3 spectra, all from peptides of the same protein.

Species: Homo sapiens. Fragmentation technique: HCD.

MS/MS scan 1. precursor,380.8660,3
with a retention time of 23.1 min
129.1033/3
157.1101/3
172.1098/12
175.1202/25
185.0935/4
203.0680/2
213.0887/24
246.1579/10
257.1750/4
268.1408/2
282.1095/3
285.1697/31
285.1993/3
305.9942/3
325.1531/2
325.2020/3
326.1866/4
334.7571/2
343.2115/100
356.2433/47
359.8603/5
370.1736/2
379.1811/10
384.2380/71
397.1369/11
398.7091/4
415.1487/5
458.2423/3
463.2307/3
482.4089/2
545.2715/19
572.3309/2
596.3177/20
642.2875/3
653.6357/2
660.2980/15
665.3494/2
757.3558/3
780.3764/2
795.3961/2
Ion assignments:
- 175.1202: y1
- 246.1579: y2
- 343.2115: y3
- 172.1098: y3(2+)
- 458.2423: y4
- 545.2715: y5
- 660.2980: y6
- 757.3558: y7
- 379.1811: y7(2+)
- 285.1697: b2
- 384.2380: b3
- 596.3177: b5
- 157.1101: y1-H2O
- 325.2020: y3-H2O
- 326.1866: y3-NH3
- 642.2875: y6-H2O
- 370.1736: y7-H2O(2+)
- 268.1408: b2-NH3
- 665.3494: b6-H2O
- 780.3764: b7-H2O
- 257.1750: a2
- 356.2433: a3
- 185.0935: int. PD-CO
- 203.0680: int. DS
- 213.0887: int. PD
- 415.1487: int. PDSD
Best hit: RQVPDSDPAR
Assignment confidence: high, 99%

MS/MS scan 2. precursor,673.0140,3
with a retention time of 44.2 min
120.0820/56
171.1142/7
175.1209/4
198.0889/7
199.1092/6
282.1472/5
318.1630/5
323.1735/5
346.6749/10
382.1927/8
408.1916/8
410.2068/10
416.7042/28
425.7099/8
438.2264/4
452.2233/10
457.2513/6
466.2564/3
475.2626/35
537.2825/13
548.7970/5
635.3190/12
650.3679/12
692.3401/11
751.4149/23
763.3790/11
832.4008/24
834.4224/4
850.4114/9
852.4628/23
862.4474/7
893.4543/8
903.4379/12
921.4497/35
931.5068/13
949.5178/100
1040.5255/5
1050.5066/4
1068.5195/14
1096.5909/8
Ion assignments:
- 175.1209: y1
- 537.2825: y4
- 650.3679: y5
- 751.4149: y6
- 852.4628: y7
- 949.5178: y8
- 475.2626: y8(2+)
- 1096.5909: y9
- 548.7970: y9(2+)
- 323.1735: b3
- 410.2068: b4
- 635.3190: b6
- 692.3401: b7
- 763.3790: b8
- 850.4114: b9
- 921.4497: b10
- 1068.5195: b11
- 931.5068: y8-H2O
- 466.2564: y8-H2O(2+)
- 832.4008: b9-H2O
- 903.4379: b10-H2O
- 1050.5066: b11-H2O
- 893.4543: a10
- 1040.5255: a11
- 171.1142: int. PT-CO
- 199.1092: int. PT
- 120.0820: F immonium
Best hit: PPQSPQGASAFPTTINFTR
Assignment confidence: high, 99%

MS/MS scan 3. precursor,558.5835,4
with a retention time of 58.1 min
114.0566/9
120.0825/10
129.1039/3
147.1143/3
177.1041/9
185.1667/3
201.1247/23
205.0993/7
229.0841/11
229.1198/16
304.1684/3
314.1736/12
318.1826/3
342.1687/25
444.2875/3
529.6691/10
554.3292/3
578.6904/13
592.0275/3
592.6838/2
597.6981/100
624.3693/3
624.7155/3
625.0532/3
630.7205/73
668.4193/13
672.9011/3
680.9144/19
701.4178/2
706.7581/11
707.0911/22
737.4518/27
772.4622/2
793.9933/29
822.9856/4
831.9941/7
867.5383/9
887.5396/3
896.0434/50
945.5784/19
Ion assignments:
- 147.1143: y1
- 444.2875: y4
- 624.3693: y10(2+)
- 680.9144: y11(2+)
- 737.4518: y12(2+)
- 793.9933: y13(2+)
- 529.6691: y13(3+)
- 867.5383: y14(2+)
- 578.6904: y14(3+)
- 896.0434: y15(2+)
- 597.6981: y15(3+)
- 945.5784: y16(2+)
- 630.7205: y16(3+)
- 668.4193: y17(3+)
- 706.7581: y18(3+)
- 114.0566: b1
- 229.0841: b2
- 342.1687: b3
- 129.1039: y1-H2O
- 314.1736: a3
- 554.3292: p-NH3(4+)
- 177.1041: int. GF-CO
- 201.1247: int. VT
- 205.0993: int. GF
- 229.1198: int. DL
- 304.1684: int. VGF
- 318.1826: int. GFL
- 120.0825: F immonium
- 707.0911: y18(3+) M+1
Best hit: (ac)-ADLVGFLLLKYRAREPVTK
Assignment confidence: high, 99%

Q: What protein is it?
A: Melanoma-associated antigen 1 (MAGEA1, P43355).

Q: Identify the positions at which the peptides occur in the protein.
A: PPQSPQGASAFPTTINFTR (54-72), ADLVGFLLLKYRAREPVTK (107-125), RQVPDSDPAR (252-261).

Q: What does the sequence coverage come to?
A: Sequence coverage: 48/309 residues, 16%.